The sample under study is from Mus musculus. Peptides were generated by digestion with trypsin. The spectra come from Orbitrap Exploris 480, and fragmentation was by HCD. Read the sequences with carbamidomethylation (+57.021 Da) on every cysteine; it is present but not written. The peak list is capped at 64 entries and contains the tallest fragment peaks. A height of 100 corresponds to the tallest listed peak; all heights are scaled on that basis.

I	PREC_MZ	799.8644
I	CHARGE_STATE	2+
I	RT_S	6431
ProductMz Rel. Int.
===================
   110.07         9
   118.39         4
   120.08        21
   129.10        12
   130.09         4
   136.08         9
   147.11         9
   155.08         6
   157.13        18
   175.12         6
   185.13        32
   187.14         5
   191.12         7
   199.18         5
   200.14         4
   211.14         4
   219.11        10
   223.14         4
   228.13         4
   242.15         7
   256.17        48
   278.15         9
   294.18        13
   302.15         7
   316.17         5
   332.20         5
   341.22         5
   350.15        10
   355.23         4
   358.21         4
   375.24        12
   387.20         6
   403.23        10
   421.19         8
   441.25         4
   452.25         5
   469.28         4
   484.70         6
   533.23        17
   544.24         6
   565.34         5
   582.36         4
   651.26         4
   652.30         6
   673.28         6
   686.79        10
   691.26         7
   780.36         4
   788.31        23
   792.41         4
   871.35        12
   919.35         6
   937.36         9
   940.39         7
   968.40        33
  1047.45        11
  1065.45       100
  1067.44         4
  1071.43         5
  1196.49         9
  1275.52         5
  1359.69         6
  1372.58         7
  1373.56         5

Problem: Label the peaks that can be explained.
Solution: y1 +K at 147.11 | y2 +M at 278.15 | y5 +EED at 651.26 | y7 +GY at 871.35 | y8 +P at 968.40 | y8^2 at 484.70 | y9 +P at 1065.45 | y9^2 at 533.23 | y10 +M at 1196.49 | b2 +AL at 185.13 | b3 +A at 256.17 | b4 +F at 403.23 | y1-18 at 129.10 | y1-17 at 130.09 | y9-18 at 1047.45 | a2 at 157.13 | a4 at 375.24 | internal PG at 155.08 | internal AF-28 at 191.12 | internal AF at 219.11 | internal LAF at 332.20 | internal AFM at 350.15 | internal PPGYE at 544.24 | internal PPGYEE at 673.28 | internal PGYEED at 691.26 | F immonium at 120.08 | Y immonium at 136.08

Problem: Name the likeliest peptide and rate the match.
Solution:
#1 ALAFMPPGYEEDMK (prob. 0.99)

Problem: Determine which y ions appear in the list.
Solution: y1, y2, y5, y7, y8, y9 and y10.

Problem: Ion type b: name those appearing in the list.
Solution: b2, b3 and b4.

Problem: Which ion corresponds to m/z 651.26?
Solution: The signal at m/z 651.26 is annotated y5: the last 5 residues (EEDMK), charge 1+.

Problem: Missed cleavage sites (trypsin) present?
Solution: Zero missed sites.